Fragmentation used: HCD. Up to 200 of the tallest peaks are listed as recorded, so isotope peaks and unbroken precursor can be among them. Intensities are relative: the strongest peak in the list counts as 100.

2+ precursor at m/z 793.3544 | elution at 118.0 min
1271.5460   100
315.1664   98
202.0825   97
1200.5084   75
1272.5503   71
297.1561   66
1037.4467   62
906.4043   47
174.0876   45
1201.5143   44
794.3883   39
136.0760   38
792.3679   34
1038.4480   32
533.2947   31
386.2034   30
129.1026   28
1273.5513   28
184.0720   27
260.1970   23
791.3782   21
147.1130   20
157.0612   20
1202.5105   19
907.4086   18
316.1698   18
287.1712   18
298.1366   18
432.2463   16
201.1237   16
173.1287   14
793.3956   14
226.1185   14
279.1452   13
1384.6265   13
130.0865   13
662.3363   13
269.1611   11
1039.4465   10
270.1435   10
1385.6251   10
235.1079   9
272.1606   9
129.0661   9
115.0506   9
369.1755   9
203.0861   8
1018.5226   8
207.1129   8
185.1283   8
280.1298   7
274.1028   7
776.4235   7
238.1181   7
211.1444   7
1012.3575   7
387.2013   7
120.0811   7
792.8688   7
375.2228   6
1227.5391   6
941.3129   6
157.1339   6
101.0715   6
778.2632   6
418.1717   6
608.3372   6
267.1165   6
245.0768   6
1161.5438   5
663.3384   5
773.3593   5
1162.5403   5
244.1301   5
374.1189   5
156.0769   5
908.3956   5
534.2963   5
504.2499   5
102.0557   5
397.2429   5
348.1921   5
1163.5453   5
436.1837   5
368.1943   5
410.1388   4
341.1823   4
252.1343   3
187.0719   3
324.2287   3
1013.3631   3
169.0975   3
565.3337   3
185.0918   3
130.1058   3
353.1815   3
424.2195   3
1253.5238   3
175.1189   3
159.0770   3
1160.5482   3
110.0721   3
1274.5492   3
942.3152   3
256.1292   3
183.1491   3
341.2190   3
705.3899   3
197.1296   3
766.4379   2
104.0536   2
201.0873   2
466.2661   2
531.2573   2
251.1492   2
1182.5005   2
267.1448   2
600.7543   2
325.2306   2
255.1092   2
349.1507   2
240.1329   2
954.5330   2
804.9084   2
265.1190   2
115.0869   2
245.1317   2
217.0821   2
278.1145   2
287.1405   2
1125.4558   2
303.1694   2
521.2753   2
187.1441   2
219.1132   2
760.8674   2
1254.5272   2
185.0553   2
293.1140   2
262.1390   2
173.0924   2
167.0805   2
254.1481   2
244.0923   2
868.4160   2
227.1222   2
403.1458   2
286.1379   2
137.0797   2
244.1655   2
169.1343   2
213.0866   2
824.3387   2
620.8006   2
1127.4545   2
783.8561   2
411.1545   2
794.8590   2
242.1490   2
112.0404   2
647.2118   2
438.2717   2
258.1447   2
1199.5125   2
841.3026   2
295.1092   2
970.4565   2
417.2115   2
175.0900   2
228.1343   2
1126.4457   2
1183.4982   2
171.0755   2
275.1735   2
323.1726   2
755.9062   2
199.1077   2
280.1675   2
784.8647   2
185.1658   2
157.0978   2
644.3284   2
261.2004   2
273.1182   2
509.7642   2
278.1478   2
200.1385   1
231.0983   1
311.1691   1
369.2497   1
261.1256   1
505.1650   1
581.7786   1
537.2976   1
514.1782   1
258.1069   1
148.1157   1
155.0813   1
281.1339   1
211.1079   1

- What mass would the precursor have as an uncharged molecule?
  Computed: 1584.694 Da. Method: (m/z − 1.00728) × 2.

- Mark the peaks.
  - 147.11: y1 +K
- 260.20: y2 +L
- 375.22: y3 +N[+0.9840]
- 432.25: y4 +G
- 533.29: y5 +T
- 662.34: y6 +E
- 791.38: y7 +E
- 906.40: y8 +D
- 1037.45: y9 +M
- 1200.51: y10 +Y
- 600.75: y10++
- 1271.55: y11 +A
- 1384.63: y12 +I
- 202.08: b2 +NS
- 315.17: b3 +I
- 386.20: b4 +A
- 129.10: y1-H2O
- 130.09: y1-NH3
- 644.33: y6-H2O
- 1182.50: y10-H2O
- 184.07: b2-H2O
- 185.06: b2-NH3
- 297.16: b3-H2O
- 298.14: b3-NH3
- 368.19: b4-H2O
- 369.18: b4-NH3
- 531.26: b5-H2O
- 174.09: a2
- 287.17: a3
- 157.13: internal IA-CO
- 159.08: internal TG
- 173.13: internal SI-CO
- 185.13: internal IA
- 201.12: internal SI
- 207.11: internal AY-CO
- 213.09: internal ET-H2O
- 217.08: internal DE-CO
- 231.10: internal ET
- 235.11: internal AY
- 245.08: internal DE
- 254.15: internal SIA-H2O
- 267.12: internal YM-CO
- 272.16: internal SIA
- 274.10: internal TGN[+0.9840]
- 286.14: internal GN[+0.9840]L
- 295.11: internal YM
- 348.19: internal IAY
- 374.12: internal DEE
- 403.15: internal ETGN[+0.9840]
- 410.14: internal YMD
- 102.06: immonium E
- 104.05: immonium M
- 136.08: immonium Y
- 130.11: y1-H2O iso1
- 137.08: immonium Y iso1
- 148.12: y1 iso1
- 175.09: a2 iso1
- 203.09: b2 iso1
- 261.20: y2 iso1
- 316.17: b3 iso1
- 534.30: y5 iso1
- 663.34: y6 iso1
- 907.41: y8 iso1
- 1038.45: y9 iso1
- 1039.45: y9 iso2
- 1183.50: y10-H2O iso1
- 1201.51: y10 iso1
- 1202.51: y10 iso2
- 1272.55: y11 iso1
- 1273.55: y11 iso2
- 1274.55: y11 iso3
- 1385.63: y12 iso1

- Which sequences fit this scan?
    NSIAYMDEETGN[+0.9840]LK (0.99)

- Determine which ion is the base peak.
  m/z 1271.5460, ion y11, the last 11 residues (AYMDEETGNLK), charge 1+.

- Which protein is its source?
  Collagen alpha-2(I) chain (COL1A2, P08123), residues 1274 to 1287.

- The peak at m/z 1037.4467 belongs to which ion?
  At m/z 1037.4467: y9, corresponding to the last 9 residues (MDEETGNLK), charge 1+.

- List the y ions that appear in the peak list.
  y1, y2, y3, y4, y5, y6, y7, y8, y9, y10, y11 and y12.